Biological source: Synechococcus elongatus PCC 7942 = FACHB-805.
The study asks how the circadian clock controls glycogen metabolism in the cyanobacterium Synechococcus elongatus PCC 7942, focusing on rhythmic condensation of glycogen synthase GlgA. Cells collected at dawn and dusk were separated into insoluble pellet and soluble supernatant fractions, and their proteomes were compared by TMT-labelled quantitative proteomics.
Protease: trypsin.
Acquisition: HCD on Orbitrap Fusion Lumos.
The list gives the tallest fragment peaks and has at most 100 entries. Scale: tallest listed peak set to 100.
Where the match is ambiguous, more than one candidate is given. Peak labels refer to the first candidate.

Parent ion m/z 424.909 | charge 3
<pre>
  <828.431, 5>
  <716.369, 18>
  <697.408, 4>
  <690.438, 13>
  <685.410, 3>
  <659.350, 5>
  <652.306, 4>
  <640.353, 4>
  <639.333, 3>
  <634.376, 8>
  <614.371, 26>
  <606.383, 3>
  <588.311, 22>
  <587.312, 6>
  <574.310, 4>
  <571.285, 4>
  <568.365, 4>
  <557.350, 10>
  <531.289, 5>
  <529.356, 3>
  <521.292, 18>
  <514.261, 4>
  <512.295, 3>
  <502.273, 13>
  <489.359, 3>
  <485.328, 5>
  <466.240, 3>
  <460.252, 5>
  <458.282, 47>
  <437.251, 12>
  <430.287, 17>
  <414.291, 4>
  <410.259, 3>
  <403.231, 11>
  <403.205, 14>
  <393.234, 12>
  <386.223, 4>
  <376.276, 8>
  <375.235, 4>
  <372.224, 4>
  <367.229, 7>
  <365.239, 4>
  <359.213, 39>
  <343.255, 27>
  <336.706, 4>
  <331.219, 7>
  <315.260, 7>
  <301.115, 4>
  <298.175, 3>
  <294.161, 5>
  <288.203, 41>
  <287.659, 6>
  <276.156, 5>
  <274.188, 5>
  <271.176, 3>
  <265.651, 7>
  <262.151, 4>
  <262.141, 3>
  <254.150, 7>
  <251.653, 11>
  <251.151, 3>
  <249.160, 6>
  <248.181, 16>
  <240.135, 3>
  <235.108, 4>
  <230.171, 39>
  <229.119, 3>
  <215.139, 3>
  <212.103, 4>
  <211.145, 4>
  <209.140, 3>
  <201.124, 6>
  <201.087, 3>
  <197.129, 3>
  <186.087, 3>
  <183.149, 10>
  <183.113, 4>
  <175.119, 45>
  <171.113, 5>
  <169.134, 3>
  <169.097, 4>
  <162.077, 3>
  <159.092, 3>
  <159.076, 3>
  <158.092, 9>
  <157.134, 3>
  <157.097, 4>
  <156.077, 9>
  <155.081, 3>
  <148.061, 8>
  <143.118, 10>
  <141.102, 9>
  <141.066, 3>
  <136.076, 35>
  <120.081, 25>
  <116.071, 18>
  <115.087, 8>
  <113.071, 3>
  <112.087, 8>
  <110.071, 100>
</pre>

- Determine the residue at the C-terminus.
  R = arginine.

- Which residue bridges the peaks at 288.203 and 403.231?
  Delta = 115.028; match: aspartate (D) (residue mass 115.027).

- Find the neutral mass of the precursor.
  1271.705 Da [(m/z − 1.00728) × 3].

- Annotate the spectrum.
  imm. R-NH3: 112.087
y1-NH3: 158.092
y1: 175.119
int(GAG): 186.087
intact tag: 230.171
y2-NH3: 271.176
y2: 288.203
int(GQD): 301.115
a1: 331.219
b1: 359.213
y3: 403.231
a2: 430.287
b2: 458.282
y4-NH3: 514.261
a3: 529.356
y4: 531.289
b3: 557.350
y5-NH3: 571.285
y5: 588.311
b4: 614.371
y6: 659.350
b5: 685.410
y7: 716.369

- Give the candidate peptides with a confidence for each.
  [+229.1629]-EVVGAGQDIR
Match probability: 0.99
Likely co-fragmented peptide: [+229.1629]-IPAGEHYVR (3+), giving y2 274.188, y3 437.251, b4 568.365, y4 574.310, b5 697.408